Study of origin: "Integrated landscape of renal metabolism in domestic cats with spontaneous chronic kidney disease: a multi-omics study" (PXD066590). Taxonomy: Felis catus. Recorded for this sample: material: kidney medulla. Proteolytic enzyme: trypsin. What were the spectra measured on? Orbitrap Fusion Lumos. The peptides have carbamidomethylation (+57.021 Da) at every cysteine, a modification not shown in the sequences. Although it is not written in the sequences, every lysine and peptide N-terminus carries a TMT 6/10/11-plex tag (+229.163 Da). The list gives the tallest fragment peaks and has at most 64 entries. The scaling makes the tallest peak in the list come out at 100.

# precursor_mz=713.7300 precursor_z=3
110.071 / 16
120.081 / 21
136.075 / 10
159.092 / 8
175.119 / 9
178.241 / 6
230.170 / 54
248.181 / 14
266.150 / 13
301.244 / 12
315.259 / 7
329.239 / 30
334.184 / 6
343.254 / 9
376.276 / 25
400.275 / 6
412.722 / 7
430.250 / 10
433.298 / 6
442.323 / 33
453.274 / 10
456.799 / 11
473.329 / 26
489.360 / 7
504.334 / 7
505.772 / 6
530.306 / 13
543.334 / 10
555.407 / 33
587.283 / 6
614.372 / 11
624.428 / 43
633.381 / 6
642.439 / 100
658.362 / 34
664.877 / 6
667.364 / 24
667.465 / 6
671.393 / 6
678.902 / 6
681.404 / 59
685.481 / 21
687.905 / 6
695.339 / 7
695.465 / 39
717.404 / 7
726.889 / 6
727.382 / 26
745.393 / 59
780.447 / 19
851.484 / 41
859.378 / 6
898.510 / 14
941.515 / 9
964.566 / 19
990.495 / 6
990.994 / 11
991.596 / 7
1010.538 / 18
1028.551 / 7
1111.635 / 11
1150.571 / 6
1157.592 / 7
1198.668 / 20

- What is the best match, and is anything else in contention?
  1. EAIDSPVSFLALHNQIR (confidence 99%)

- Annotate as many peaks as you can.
  110.071 = immonium H; 120.081 = immonium F; 175.119 = y1; 230.170 = cleaved tag; 334.184 = y5++; 430.250 = b2; 530.306 = y4; 543.334 = b3; 658.362 = b4; 667.364 = y5; 727.382 = b5-H2O; 745.393 = b5; 780.447 = y6; 851.484 = y7; 941.515 = b7; 964.566 = y8; 1010.538 = b8-H2O; 1028.551 = b8; 1111.635 = y9; 1198.668 = y10

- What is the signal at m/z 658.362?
  m/z 658.362 corresponds to b4, i.e. the first 4 residues (EAID), charge 1+.

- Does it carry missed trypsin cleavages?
  No site was missed.

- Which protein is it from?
  Upf1 domain-containing protein (UPF1, A0ABI8AFG5), residues 562 to 578.

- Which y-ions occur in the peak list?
  y1, y4, y5, y6, y7, y8, y9 and y10.